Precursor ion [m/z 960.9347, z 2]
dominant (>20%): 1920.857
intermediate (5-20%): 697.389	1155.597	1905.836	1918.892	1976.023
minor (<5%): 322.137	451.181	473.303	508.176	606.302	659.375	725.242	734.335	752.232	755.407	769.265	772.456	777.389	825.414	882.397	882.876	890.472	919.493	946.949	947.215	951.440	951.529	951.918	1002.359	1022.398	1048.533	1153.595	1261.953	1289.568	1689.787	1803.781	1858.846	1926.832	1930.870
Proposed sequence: TGYESGDYEM(+15.99)LGEGLGVK
Chance of being right: 90%
Other possibilities: none in contention
Backbone bonds with an ion: 8 of 17 | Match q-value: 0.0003 | Source protein: Dynactin subunit 2 (Dctn2, Q99KJ8) | Taxon: Mus musculus | Measured neutral mass: 1919.855 Da | Order not shown by the fragments: T1-Y3, S5-D7, G12-E13, G14-K18
Labelled peaks:
322.137	b3
451.181	b4
473.303	y5
606.302	y11^2
659.375	y7
772.456	y8
919.493	y9
951.918	prec-H2O^2
1002.359	b9
1048.533	y10
1920.857	prec

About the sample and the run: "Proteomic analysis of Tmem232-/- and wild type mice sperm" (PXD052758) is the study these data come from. Sample: Mus musculus. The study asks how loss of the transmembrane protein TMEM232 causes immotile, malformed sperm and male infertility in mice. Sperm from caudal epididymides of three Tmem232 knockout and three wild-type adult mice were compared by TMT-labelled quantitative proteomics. Enzyme used for proteolysis: trypsin. The instrument in this experiment was timsTOF Pro. The software merged each recognised isotope cluster into one peak at charge 1.